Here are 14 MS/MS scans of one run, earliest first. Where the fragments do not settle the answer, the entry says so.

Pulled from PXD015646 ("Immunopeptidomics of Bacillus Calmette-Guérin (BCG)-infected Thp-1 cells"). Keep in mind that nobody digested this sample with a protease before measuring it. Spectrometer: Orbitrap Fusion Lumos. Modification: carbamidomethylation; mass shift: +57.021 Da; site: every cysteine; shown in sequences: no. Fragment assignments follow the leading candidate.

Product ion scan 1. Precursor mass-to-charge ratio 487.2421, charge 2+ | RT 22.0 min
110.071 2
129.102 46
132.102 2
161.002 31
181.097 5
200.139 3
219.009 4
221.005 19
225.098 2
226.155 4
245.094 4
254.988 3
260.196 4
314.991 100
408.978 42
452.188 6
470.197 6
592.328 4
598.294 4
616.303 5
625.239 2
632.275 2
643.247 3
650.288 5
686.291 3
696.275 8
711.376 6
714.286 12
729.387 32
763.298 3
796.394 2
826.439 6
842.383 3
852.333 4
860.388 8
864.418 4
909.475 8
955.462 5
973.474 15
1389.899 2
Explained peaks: 729.387 [y7], 973.474 [p], 714.286 [b7], 696.275 [b7-H2O], 826.439 [y8], 711.376 [y7-H2O], 181.097 [b2-CH4SO], 650.288 [b7-CH4SO], 592.328 [y6], 245.094 [b2], 260.196 [y2], 643.247 [b6], 842.383 [b8], 686.291 [a7], 625.239 [b6-H2O], 110.071 [imm(H)], 132.102 [y1]
Sequence: M[Oxidation]PHSSSAKL
Match probability: 99%
Monoisotopic mass: 972.4699 Da; Matched intensity: 27%; Cleavages seen: 6 of 8; Residues whose order the peaks leave open: none

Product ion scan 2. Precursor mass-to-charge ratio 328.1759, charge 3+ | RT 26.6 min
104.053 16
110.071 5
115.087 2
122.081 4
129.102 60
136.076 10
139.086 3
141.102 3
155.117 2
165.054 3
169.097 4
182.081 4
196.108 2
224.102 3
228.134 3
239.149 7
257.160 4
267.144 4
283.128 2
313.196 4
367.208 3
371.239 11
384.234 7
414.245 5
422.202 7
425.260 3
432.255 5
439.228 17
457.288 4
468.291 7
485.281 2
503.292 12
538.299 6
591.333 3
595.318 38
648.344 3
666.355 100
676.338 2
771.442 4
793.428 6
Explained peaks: 666.355 [y6], 595.318 [y5], 439.228 [y3], 104.053 [imm(M)], 136.076 [imm(Y)], 422.202 [y3-NH3], 384.234 [internal-AGVR], 538.299 [y4], 414.245 [internal-GVRT], 313.196 [internal-GVR], 257.160 [internal-GKA], 182.081 [y1], 228.134 [internal-AGV], 648.344 [y6-H2O], 283.128 [y2]
Sequence: MGKAGVRTY
Match probability: 99%
Monoisotopic mass: 981.5066 Da; Matched intensity: 58%; Cleavages seen: 6 of 8; Residues whose order the peaks leave open: M1-K3

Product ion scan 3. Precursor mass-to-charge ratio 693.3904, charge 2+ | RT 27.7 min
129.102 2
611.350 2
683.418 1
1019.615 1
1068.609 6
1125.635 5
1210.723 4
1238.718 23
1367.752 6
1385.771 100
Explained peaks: 1385.771 [p], 1238.718 [b11], 1068.609 [b9], 1125.635 [b10], 1210.723 [a11], 611.350 [b11-NH3^2+], 683.418 [b6]
Sequence: RVAIKDKQEGIE
Match probability: 90%
Monoisotopic mass: 1384.7674 Da; Matched intensity: 94%; Cleavages seen: 4 of 11; Residues whose order the peaks leave open: R1-D6, K7-E9

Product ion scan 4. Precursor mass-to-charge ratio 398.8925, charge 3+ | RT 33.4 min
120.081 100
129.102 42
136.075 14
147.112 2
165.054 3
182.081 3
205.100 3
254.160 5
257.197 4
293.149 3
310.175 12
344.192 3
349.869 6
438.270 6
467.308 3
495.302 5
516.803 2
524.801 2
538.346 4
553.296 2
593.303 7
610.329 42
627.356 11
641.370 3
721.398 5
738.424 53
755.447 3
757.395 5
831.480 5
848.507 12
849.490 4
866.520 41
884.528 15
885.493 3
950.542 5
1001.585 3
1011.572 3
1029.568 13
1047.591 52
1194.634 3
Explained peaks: 120.081 [imm(F)], 738.424 [internal-PRLQDK], 1047.591 [y8], 610.329 [internal-PRLQD], 136.075 [imm(Y)], 310.175 [y2], 349.869 [y8^3+], 438.270 [y3], 495.302 [internal-PRLQ], 254.160 [internal-PR], 757.395 [b6], 950.542 [y7], 257.197 [internal-KK], 182.081 [y1], 885.493 [b7], 293.149 [y2-NH3], 553.296 [y4]
Sequence: FPRLQDKKY
Match probability: 99%
Monoisotopic mass: 1193.6557 Da; Matched intensity: 62%; Cleavages seen: 6 of 8; Residues whose order the peaks leave open: R3-Q5

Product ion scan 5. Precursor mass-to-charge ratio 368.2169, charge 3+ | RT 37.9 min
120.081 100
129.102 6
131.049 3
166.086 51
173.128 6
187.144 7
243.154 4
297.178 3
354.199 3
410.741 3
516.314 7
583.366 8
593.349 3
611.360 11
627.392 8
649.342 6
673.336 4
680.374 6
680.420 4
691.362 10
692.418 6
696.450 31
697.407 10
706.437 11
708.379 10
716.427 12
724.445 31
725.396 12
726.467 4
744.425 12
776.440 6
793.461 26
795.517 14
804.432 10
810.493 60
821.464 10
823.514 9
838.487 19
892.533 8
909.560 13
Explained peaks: 120.081 [imm(F)], 810.493 [a7], 166.086 [y1], 724.445 [internal-PKRQTL], 838.487 [b7], 725.396 [b6], 611.360 [internal-PKRQT], 821.464 [b7-NH3], 697.407 [a6], 708.379 [b6-NH3], 354.199 [b6-H2O^2+], 410.741 [b7-H2O^2+]
Sequence: NPKRQTLVF
Match probability: 90%
Monoisotopic mass: 1101.6295 Da; Matched intensity: 56%; Cleavages seen: 3 of 8; Residues whose order the peaks leave open: N1-T6

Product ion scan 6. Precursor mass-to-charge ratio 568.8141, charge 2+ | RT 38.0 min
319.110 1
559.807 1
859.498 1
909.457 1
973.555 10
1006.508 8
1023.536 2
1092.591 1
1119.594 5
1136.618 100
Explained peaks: 1136.618 [p], 1006.508 [y8-NH3], 1023.536 [y8], 909.457 [y7-NH3], 559.807 [p-H2O^2+]
Sequence: IPFRRPSTY
Match probability: 60%

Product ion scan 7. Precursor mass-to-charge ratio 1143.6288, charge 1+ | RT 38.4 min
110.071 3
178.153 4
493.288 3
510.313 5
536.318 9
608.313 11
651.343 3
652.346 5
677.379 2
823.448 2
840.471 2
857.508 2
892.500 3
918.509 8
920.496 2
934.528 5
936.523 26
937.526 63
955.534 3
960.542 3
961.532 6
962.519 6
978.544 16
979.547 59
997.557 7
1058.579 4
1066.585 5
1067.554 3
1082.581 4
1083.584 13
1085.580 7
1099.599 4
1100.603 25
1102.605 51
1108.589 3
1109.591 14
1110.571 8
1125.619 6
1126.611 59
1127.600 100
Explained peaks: 978.544 [b8], 608.313 [b5], 536.318 [y4], 918.509 [y7-NH3], 1125.619 [p-H2O], 493.288 [b4], 960.542 [b8-H2O], 651.343 [y5]
Sequence: [Gln->pyro-Glu]-QPKRDLTRF
Match probability: 90%
Monoisotopic mass: 1142.6196 Da; Matched intensity: 11%; Cleavages seen: 3 of 8; Residues whose order the peaks leave open: Q1-R4, L6-R8

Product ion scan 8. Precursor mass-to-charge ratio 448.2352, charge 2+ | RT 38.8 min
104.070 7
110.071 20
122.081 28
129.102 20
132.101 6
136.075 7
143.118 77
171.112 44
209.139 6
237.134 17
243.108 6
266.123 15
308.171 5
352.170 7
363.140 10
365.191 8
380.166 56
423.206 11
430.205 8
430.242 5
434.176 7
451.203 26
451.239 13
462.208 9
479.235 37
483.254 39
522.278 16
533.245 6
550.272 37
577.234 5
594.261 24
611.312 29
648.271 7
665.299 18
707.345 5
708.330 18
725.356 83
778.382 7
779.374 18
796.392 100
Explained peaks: 796.392 [y8], 725.356 [y7], 143.118 [a2], 380.166 [internal-NGAH], 171.112 [b2], 483.254 [y4], 550.272 [b6], 611.312 [y6], 110.071 [imm(H)], 708.330 [y7-NH3], 237.134 [internal-HV], 522.278 [a6], 266.123 [internal-GAH], 365.191 [internal-GAHV], 778.382 [y8-H2O], 132.101 [y1], 209.139 [internal-HV-CO], 533.245 [b6-NH3], 243.108 [internal-ANG], 308.171 [internal-AHV], 707.345 [y7-H2O]
Sequence: VANGAHVDL
Match probability: 99%
Monoisotopic mass: 894.4559 Da; Matched intensity: 69%; Cleavages seen: 6 of 8; Residues whose order the peaks leave open: G4-A5, V7-D8

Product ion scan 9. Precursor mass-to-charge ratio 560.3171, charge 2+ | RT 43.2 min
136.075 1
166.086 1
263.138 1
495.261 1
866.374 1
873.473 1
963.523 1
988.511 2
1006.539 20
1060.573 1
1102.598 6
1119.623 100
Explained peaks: -
Sequence: unknown

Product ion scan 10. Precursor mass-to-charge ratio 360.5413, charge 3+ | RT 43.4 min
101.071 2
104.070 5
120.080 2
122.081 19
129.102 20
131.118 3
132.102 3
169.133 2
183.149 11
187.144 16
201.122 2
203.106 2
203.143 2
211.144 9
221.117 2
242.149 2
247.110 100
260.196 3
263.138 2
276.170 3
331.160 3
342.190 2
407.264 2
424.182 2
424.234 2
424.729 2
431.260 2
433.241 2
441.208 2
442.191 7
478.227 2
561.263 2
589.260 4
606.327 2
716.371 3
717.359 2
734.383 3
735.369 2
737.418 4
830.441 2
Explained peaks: 187.144 [a2], 737.418 [y6], 260.196 [y2], 132.102 [y1], 101.071 [imm(Q)], 424.729 [y7-NH3^2+], 433.241 [y7^2+], 120.080 [imm(F)], 424.234 [y7-H2O^2+], 407.264 [y3]
Sequence: TLQSKDFKL
Match probability: 90%
Monoisotopic mass: 1078.6023 Da; Matched intensity: 15%; Cleavages seen: 5 of 8; Residues whose order the peaks leave open: T1-L2, S4-D6

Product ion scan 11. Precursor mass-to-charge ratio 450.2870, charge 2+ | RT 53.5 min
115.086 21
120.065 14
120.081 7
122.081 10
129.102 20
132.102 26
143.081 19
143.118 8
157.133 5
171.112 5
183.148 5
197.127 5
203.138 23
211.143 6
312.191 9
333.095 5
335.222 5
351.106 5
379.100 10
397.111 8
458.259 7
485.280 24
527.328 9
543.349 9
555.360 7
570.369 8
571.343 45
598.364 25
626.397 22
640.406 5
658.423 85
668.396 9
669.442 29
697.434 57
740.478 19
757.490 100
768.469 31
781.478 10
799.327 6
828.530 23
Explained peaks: 757.490 [y7], 658.423 [y6], 697.434 [b7], 768.469 [b8], 669.442 [a7], 132.102 [y1], 598.364 [b6], 485.280 [b5], 828.530 [y8], 203.138 [y2], 115.086 [a2], 143.081 [b2], 740.478 [a8], 143.118 [internal-AV-CO], 570.369 [a6], 171.112 [internal-AV], 640.406 [y6-H2O]
Sequence: AAVSRIVAL
Match probability: 99%
Monoisotopic mass: 898.5600 Da; Matched intensity: 68%; Cleavages seen: 7 of 8; Residues whose order the peaks leave open: S4-R5

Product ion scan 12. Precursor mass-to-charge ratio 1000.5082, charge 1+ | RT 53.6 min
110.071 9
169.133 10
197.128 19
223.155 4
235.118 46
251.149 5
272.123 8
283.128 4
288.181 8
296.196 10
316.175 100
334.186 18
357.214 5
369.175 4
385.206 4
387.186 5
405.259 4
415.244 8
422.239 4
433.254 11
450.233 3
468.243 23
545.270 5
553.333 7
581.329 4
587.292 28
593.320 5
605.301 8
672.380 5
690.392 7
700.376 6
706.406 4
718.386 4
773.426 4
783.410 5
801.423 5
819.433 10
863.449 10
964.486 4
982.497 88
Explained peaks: 982.497 [p-H2O], 235.118 [b2], 587.292 [b6-H2O], 468.243 [internal-PVVGD], 197.128 [internal-PV], 334.186 [b3], 433.254 [b4], 169.133 [internal-PV-CO], 819.433 [b8], 863.449 [y8], 296.196 [internal-PVV], 110.071 [imm(H)], 272.123 [internal-VGD], 605.301 [b6], 415.244 [b4-H2O], 690.392 [a7], 700.376 [b7-H2O], 801.423 [b8-H2O], 387.186 [internal-GDLT], 581.329 [internal-PVVGDL], 718.386 [b7], 385.206 [internal-VGDL], 283.128 [y2], 405.259 [a4]
Sequence: HPVVGDLTY
Match probability: 99%
Monoisotopic mass: 999.5025 Da; Matched intensity: 67%; Cleavages seen: 7 of 8; Residues whose order the peaks leave open: G5-D6

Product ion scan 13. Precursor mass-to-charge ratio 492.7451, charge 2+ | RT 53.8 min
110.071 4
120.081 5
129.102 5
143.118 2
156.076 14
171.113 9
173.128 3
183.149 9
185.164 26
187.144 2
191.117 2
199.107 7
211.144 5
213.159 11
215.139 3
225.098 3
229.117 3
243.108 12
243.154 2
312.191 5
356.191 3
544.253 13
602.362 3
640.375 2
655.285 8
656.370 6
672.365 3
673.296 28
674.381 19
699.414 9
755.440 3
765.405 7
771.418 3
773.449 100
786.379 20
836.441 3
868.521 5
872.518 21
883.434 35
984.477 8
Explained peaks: 883.434 [y8], 673.296 [y6], 786.379 [y7], 156.076 [y1], 544.253 [y5], 243.108 [y2], 171.113 [a2], 655.285 [y6-H2O], 984.477 [p], 199.107 [b2], 312.191 [b3], 110.071 [imm(H)], 356.191 [y3], 225.098 [y2-H2O]
Sequence: TPIEGMLSH
Match probability: 99%
Monoisotopic mass: 983.4746 Da; Matched intensity: 39%; Cleavages seen: 7 of 8; Residues whose order the peaks leave open: G5-M6
Apparently also in the isolation window: IVVGRITEV/2 at m/z 493.31, with 213.159 [b2], 674.381 [y6], 773.449 [y7], 868.521 [b8], 872.518 [y8]

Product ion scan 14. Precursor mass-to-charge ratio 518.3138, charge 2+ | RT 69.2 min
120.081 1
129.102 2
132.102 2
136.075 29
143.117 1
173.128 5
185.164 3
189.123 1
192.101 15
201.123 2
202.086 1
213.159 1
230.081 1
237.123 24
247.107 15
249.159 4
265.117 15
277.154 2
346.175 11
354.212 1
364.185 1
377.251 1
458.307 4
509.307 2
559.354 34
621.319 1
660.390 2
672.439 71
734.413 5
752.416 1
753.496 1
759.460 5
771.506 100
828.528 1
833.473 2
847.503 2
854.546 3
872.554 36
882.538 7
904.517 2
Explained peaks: 771.506 [y7], 672.439 [y6], 872.554 [y8], 559.354 [y5], 136.075 [imm(Y)], 237.123 [a2], 247.107 [b2-H2O], 265.117 [b2], 346.175 [b3-H2O], 734.413 [b6], 173.128 [internal-TV-CO], 458.307 [y4], 854.546 [y8-H2O], 185.164 [internal-VL-CO], 201.123 [internal-TV], 132.102 [y1], 509.307 [p-H2O^2+], 904.517 [b8], 847.503 [b7], 377.251 [y7-H2O^2+], 189.123 [y2], 213.159 [internal-VL], 364.185 [b3], 753.496 [y7-H2O]
Sequence: YTVLTRIGL
Match probability: 99%
Monoisotopic mass: 1034.6124 Da; Matched intensity: 88%; Cleavages seen: 8 of 8; Residues whose order the peaks leave open: none